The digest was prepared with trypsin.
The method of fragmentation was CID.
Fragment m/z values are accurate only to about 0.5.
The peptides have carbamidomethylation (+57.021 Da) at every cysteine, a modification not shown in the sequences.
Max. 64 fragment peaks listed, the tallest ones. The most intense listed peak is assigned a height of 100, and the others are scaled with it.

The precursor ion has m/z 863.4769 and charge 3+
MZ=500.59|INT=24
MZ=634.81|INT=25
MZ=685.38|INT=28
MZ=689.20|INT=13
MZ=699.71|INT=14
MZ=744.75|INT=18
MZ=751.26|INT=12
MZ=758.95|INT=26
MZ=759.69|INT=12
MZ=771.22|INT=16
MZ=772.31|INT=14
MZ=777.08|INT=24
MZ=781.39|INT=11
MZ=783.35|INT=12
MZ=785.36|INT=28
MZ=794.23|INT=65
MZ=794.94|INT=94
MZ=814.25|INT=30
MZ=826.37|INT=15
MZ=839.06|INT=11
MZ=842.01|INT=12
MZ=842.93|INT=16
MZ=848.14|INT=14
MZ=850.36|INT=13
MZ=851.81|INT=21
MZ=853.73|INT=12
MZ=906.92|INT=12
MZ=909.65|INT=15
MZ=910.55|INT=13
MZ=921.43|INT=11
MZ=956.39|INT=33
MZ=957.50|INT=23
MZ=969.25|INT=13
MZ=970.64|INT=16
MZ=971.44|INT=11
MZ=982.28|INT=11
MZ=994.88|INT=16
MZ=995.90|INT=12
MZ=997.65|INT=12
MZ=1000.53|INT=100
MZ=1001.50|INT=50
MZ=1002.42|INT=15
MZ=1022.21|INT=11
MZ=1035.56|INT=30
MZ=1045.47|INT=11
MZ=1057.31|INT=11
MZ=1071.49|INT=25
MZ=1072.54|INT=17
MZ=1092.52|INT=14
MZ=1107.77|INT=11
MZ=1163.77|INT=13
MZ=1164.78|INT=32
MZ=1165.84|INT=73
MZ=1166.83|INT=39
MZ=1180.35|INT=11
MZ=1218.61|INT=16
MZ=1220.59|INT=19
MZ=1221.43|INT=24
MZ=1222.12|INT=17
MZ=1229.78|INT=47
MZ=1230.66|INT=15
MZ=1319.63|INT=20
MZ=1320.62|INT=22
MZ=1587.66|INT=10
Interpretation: VETGILRPGM[+15.9949]VVTFAPVNITTEVK picked at isotope +1 0.30 / VETGILRPGM[+15.9949]VVTFAPVN[+0.9840]ITTEVK 0.05
Measured neutral mass: 2587.409 Da (M+1 peak)
Fragment annotation (best match):
634.81 b12²⁺
685.38 b13²⁺
758.95 b14²⁺
759.69 y14²⁺
794.23 b15²⁺
842.93 b16²⁺
1000.53 y9
1001.50 y9 isotope
1035.56 y19-H2O²⁺
1071.49 y10
1072.54 y10 isotope
1180.35 y22²⁺
1218.61 y11
1221.43 b23²⁺
1319.63 y12
1587.66 b15